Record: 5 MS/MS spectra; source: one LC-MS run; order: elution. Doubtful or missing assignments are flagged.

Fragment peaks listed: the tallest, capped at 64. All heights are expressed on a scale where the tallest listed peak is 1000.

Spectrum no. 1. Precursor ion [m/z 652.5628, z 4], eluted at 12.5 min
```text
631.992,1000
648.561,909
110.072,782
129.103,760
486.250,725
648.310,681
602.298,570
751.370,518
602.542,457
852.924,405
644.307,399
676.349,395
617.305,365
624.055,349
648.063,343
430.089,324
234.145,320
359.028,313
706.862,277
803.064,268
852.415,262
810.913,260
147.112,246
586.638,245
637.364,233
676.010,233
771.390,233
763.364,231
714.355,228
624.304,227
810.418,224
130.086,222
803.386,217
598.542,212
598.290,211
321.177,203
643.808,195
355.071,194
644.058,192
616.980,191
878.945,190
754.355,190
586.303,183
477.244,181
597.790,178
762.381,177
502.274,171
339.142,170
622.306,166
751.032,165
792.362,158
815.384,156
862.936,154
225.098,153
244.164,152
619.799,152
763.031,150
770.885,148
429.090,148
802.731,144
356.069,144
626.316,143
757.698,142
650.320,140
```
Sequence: NSHQNKGHYQ[Deamidated]NVVEVREEHSSK
Conf.: low, 40%
Other contenders: NSHQN[Deamidated]KGHYQNVVEVREEHSSK - very low, 30%; NSHQ[Deamidated]NKGHYQNVVEVREEHSSK - very low, 15%
The fragments leave the site open.
Species: Homo sapiens | Measured neutral mass: 2606.222 Da
Fragment assignments (top candidate): [(110.072, "Imm-H"), (129.103, "y1-H2O"), (130.086, "y1-NH3"), (147.112, "y1"), (225.098, "b4-H2O 2+"), (234.145, "y2"), (321.177, "y3"), (339.142, "b3"), (477.244, "y8-H2O 2+"), (486.250, "y8 2+"), (602.298, "y20 4+"), (624.055, "y21 4+"), (624.304, "y21 4+ iso1"), (648.063, "prec-H2O 4+"), (648.310, "prec-NH3 4+"), (648.561, "prec-NH3 4+ iso1"), (676.349, "y17 3+"), (706.862, "y12 2+"), (714.355, "y18 3+"), (754.355, "b13 2+"), (762.381, "y13-H2O 2+"), (763.031, "b19 3+"), (763.364, "b19 3+ iso1"), (771.390, "y13 2+"), (802.731, "y20 3+"), (803.064, "y20 3+ iso1"), (852.924, "y14 2+")]

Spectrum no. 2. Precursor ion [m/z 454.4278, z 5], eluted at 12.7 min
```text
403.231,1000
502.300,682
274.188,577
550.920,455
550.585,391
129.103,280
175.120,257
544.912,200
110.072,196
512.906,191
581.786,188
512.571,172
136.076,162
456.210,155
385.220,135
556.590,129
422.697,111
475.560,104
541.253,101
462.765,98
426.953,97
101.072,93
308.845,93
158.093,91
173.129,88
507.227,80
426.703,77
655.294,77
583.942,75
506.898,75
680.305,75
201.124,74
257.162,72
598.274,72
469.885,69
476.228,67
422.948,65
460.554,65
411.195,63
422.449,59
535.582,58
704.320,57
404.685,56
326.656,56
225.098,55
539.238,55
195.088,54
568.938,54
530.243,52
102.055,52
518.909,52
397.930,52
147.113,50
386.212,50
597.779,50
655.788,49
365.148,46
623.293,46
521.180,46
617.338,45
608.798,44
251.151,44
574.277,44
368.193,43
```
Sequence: ETKN[Deamidated]SHQNKGHYQNVVEVR
Conf.: low, 50%
Other contenders: ETKNSHQN[Deamidated]KGHYQNVVEVR - very low, 10%; ETKNSHQNKGHYQ[Deamidated]NVVEVR - very low, 5%; ETKNSHQ[Deamidated]NKGHYQNVVEVR - very low, 5%
The fragments leave the site open.
Measured neutral mass: 2267.103 Da
Fragment assignments (top candidate): [(101.072, "Imm-Q"), (102.055, "a1"), (110.072, "Imm-H"), (136.076, "Imm-Y"), (158.093, "y1-NH3"), (175.120, "y1"), (195.088, "internal-GH"), (225.098, "internal-SH"), (257.162, "y2-NH3"), (274.188, "y2"), (385.220, "y3-H2O"), (403.231, "y3"), (404.685, "b7-H2O 2+"), (456.210, "b4-H2O"), (502.300, "y4"), (556.590, "b14 3+"), (680.305, "b6-H2O"), (704.320, "b12-H2O 2+")]

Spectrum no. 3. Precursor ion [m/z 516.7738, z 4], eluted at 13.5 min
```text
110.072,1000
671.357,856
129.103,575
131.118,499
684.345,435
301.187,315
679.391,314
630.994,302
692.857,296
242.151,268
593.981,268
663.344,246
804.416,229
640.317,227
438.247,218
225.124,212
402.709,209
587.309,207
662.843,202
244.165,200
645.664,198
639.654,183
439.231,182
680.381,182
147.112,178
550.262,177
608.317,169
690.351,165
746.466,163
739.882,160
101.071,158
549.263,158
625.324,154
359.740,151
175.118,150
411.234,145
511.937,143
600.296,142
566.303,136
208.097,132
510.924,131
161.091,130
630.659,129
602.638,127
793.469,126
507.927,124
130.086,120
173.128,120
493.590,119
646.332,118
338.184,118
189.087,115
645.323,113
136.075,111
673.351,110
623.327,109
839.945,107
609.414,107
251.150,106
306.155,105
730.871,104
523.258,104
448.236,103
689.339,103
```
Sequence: LQTSLHPAHQ[Deamidated]DRLQHGPK
Conf.: low, 55%
Other contenders: LQTSLHPAHQDRLQ[Deamidated]HGPK - very low, 15%; LQTSLHPAHQDR[Deamidated]LQHGPK - very low, 10%
The fragments leave the site open.
Measured neutral mass: 2063.066 Da
Fragment assignments (top candidate): [(101.071, "Imm-Q"), (110.072, "Imm-H"), (129.103, "y1-H2O"), (130.086, "y1-NH3"), (147.112, "y1"), (225.124, "b2-NH3"), (242.151, "b2"), (244.165, "y2"), (301.187, "y3"), (306.155, "internal-HPA"), (338.184, "internal-SLH"), (438.247, "y4"), (439.231, "internal-TSLH"), (507.927, "y13 3+"), (566.303, "y5"), (600.296, "y10-NH3 2+"), (608.317, "y16 3+"), (663.344, "b6-NH3"), (679.391, "y6"), (680.381, "b6"), (684.345, "b12-H2O 2+"), (692.857, "y12 2+")]

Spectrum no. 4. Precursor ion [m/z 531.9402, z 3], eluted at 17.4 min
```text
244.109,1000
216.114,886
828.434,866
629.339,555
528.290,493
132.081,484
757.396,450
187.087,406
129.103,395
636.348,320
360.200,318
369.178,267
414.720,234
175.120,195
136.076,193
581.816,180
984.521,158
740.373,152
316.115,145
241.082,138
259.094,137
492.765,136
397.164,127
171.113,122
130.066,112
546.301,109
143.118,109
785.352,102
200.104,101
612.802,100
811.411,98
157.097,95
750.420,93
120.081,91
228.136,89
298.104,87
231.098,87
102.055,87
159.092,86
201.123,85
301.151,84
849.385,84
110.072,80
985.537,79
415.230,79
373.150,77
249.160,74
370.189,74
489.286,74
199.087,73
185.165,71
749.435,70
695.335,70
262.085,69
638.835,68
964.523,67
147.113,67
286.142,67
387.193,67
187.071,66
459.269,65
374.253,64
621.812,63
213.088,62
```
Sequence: VAM[Oxidation]NPTNTIFDAKR
Conf.: fairly high, 90%
Other contenders: none
Modified residues: oxidation on M3 | Precursor error: +0.4 ppm | Bond coverage: 9 of 13 | Species: Homo sapiens | Measured neutral mass: 1592.799 Da | Order not fixed by the main ion series: V1-A2, P5-T6, N7-T8, A12-K13
Fragment assignments: [(120.081, "Imm-F"), (143.118, "a2"), (171.113, "b2"), (175.120, "y1"), (374.253, "y3"), (489.286, "y4"), (581.816, "y10 2+"), (636.348, "y5"), (638.835, "y11 2+"), (749.435, "y6"), (964.523, "y8")]

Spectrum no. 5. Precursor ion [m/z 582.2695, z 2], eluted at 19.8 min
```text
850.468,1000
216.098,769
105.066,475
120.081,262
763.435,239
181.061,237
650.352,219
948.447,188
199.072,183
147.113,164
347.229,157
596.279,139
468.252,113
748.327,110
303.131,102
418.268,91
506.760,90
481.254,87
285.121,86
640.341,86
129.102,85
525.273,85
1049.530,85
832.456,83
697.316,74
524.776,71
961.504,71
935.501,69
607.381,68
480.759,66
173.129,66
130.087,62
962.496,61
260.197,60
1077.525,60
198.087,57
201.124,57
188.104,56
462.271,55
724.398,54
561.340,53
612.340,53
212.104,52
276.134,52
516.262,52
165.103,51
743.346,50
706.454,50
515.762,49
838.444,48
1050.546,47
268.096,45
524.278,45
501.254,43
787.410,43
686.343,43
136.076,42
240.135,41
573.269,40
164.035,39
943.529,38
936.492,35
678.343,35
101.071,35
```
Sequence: SQSLS[Phospho]YASLK
Conf.: high, 99%
Other contenders: none
Modified residues: phosphorylation on S5 | Precursor error: -2.3 ppm | Bond coverage: 7 of 9 | Species: Homo sapiens | Measured neutral mass: 1162.524 Da | Order not fixed by the main ion series: S1-Q2, S5-Y6
Fragment assignments: [(101.071, "Imm-Q"), (129.102, "y1-H2O"), (130.087, "y1-NH3"), (136.076, "Imm-Y"), (147.113, "y1"), (173.129, "internal-SL-CO"), (188.104, "a2"), (198.087, "b2-H2O"), (199.072, "b2-NH3"), (201.124, "internal-SL"), (216.098, "b2"), (260.197, "y2"), (285.121, "b3-H2O"), (303.131, "b3"), (347.229, "y3"), (418.268, "y4"), (573.269, "prec-H2O 2+"), (650.352, "y6-H3PO4"), (748.327, "y6"), (763.435, "y7-H3PO4"), (850.468, "y8-H3PO4"), (948.447, "y8")]

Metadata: The sample was obtained from Homo sapiens. The sample: material: sperm; extract: acid-extracted protamines, gel bands of protamine 1 and 2. Protease for the digest: trypsin. These spectra were measured on Orbitrap Fusion Lumos.